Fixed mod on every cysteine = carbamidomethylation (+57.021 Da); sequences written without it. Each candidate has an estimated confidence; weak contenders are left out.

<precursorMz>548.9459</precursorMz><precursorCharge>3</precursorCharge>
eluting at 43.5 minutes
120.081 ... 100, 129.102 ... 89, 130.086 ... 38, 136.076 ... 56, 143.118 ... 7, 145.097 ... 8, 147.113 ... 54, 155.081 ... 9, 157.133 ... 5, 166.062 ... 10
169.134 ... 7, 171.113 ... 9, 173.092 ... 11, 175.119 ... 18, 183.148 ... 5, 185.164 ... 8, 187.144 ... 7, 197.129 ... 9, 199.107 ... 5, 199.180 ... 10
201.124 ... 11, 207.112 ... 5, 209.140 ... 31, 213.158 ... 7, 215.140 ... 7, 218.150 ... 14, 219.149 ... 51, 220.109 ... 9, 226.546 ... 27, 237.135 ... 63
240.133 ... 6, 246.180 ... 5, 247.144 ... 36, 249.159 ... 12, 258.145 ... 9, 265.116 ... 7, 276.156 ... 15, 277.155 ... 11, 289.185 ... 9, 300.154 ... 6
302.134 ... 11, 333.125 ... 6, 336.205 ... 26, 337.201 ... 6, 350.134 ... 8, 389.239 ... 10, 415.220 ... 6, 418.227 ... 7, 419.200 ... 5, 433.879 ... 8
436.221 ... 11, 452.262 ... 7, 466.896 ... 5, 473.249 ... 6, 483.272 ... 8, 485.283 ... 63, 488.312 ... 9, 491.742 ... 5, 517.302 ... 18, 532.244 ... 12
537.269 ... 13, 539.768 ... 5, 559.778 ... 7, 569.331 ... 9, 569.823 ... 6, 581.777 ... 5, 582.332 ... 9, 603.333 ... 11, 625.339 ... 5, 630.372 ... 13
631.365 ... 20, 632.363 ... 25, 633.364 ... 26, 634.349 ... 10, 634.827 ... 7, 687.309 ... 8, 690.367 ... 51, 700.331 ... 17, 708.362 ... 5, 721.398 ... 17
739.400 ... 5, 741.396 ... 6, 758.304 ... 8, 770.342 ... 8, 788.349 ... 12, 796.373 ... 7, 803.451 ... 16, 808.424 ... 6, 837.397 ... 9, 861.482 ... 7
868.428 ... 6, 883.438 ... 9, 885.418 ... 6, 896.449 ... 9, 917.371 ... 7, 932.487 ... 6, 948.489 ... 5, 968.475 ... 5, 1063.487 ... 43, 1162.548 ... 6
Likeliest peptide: FVVHVPEHYTSMAK - 99%
Formula: C76H113N19O20S
Explained intensity: 43%
Cleavages seen: 10 of 13
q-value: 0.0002
Protein match: PAS domain S-box (Ferpe_1899, H9UEK5)
Residues: 205-218
Order taken from the database: F1-V2, P6-E7, S11-M12
What each peak is: immonium F = 120.081 | y1-H2O = 129.102 | y1-NH3 = 130.086 | immonium Y = 136.076 | y1 = 147.113 | y2-NH3 = 201.124 | y2 = 218.150 | a2 = 219.149 | b2 = 247.144 | int(VVH) = 336.205 | y7++ = 419.200 | y11+++ = 433.879 | y4 = 436.221 | y12+++ = 466.896 | b8++ = 473.249 | b4 = 483.272 | y9++ = 532.244 | y5 = 537.269 | y10++ = 581.777 | b5 = 582.332 | y6 = 700.331 | b7 = 808.424 | y7 = 837.397 | y9 = 1063.487 | y10 = 1162.548

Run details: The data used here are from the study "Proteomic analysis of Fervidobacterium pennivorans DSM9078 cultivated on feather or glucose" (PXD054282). The sample was prepared from Fervidobacterium pennivorans DSM 9078. The protease used was trypsin. Mass spectrometer used: Orbitrap Exploris 480.